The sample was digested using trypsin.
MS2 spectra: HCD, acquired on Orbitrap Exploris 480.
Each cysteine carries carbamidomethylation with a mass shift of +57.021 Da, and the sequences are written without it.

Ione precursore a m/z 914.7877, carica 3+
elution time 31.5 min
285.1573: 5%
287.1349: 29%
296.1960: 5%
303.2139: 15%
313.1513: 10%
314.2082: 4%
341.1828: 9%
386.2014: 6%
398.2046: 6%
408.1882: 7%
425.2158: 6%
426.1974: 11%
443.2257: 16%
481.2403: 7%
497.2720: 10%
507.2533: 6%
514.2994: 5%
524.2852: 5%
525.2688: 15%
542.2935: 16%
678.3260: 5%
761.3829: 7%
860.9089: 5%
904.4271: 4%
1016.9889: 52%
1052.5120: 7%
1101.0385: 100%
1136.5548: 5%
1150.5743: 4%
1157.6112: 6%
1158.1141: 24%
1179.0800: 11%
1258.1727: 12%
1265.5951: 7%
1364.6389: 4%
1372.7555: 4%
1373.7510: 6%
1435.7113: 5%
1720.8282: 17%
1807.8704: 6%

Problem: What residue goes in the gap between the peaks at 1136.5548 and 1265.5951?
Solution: The residue matching the gap of 129.0403 is glutamate (E), residue mass 129.0426.

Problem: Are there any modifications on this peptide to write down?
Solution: No, nothing to report.

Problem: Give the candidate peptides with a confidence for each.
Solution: TNAVGVPAPQSPGMAVEFLDVDEDKR, 0.99

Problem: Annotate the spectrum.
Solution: y20 2+ (1101.0385); y18 2+ (1016.9889); b3 (287.1349); y15 (1720.8282); b6 (542.2935); b5 (443.2257); b6-NH3 (525.2688); y2 (303.2139); b5-NH3 (426.1974); y22 2+ (1179.0800); int(PQS) (313.1513); int(PAPQS) (481.2403); y6 (761.3829); y10 (1265.5951); y19 2+ (1052.5120); b5-H2O (425.2158); b4 (386.2014); y16 (1807.8704); b6-H2O (524.2852); y12 (1435.7113); a6 (514.2994); y15 2+ (860.9089); int(NAV) (285.1573); y9 (1136.5548); y21 2+ (1150.5743); y16 2+ (904.4271)

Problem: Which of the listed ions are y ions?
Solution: y2, y6, y9, y10, y12, y15, y16, y18, y19, y20, y21 and y22.